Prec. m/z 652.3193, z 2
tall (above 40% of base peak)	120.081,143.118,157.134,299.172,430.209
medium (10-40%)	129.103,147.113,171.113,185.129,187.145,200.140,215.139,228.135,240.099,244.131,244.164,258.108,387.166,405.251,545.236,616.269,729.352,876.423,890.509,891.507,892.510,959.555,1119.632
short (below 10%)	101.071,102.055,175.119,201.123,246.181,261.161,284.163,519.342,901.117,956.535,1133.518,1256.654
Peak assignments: 147.113: y(1) +K; 244.131: y(2) +N[Ammonia-loss]; 430.209: y(3) +W; 545.236: y(4) +D; 616.269: y(5) +A; 729.352: y(6) +L; 876.423: y(7) +F; 1133.518: y(9) +EQ; 171.113: b(2) +GI; 129.103: y(1)-H2O; 143.118: a(2); 101.071: imm(Q); 102.055: imm(E); 120.081: imm(F)
Candidate peptides:
1. GIEQFLADWN[Ammonia-loss]K (prob. 0.70)

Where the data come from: Sample organism: Bacillus subtilis subsp. subtilis str. 168. Sample conditions: strain: 168. The proteins were cleaved with trypsin. Source instrument: Q Exactive.